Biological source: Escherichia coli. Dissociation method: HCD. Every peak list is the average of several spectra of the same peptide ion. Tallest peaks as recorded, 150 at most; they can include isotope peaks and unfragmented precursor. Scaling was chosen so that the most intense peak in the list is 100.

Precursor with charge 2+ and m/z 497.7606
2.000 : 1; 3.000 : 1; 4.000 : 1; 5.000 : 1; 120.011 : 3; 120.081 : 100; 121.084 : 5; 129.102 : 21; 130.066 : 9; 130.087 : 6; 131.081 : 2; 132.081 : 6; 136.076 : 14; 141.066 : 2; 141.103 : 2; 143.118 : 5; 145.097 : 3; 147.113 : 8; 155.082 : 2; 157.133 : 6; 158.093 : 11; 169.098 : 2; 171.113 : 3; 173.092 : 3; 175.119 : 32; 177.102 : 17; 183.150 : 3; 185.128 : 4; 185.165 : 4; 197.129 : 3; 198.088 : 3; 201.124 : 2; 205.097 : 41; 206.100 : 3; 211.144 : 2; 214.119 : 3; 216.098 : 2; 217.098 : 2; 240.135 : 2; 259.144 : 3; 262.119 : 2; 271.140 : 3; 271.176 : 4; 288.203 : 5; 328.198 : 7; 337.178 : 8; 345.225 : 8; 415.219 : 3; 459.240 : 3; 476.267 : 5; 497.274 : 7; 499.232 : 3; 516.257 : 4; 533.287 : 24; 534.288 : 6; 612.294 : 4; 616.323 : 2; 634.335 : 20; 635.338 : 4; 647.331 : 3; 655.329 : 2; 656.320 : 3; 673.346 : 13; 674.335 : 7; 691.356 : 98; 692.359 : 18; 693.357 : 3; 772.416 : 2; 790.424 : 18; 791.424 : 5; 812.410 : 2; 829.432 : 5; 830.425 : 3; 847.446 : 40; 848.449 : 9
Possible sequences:
1. FGVGTGMGLR - 0.99
Modified residues: none | Formula: C43H71N13O12S | Explained intensity: 80% | Cleavages seen: 9 of 9 | Protein's organism: Escherichia coli | Order taken from the database: none
Annotated peaks:
- 120.081: imm. F
- 121.084: imm. F M+1
- 143.118: internal-GL-CO
- 158.093: y1-NH3
- 171.113: internal-GL
- 175.119: y1
- 177.102: a2
- 198.088: internal-GTG-H2O
- 205.097: b2
- 206.100: b2 M+1
- 214.119: internal-GVG
- 216.098: internal-GTG
- 271.176: y2-NH3
- 288.203: y2
- 328.198: y3-NH3
- 337.178: y7-H2O++
- 345.225: y3
- 415.219: y9-H2O++
- 459.240: y4-NH3
- 476.267: y4
- 516.257: y5-NH3
- 533.287: y5
- 534.288: y5 M+1
- 616.323: y6-H2O
- 634.335: y6
- 635.338: y6 M+1
- 673.346: y7-H2O
- 674.335: y7-NH3
- 691.356: y7
- 692.359: y7 M+1
- 693.357: y7 M+2
- 772.416: y8-H2O
- 790.424: y8
- 791.424: y8 M+1
- 829.432: y9-H2O
- 830.425: y9-NH3
- 847.446: y9
- 848.449: y9 M+1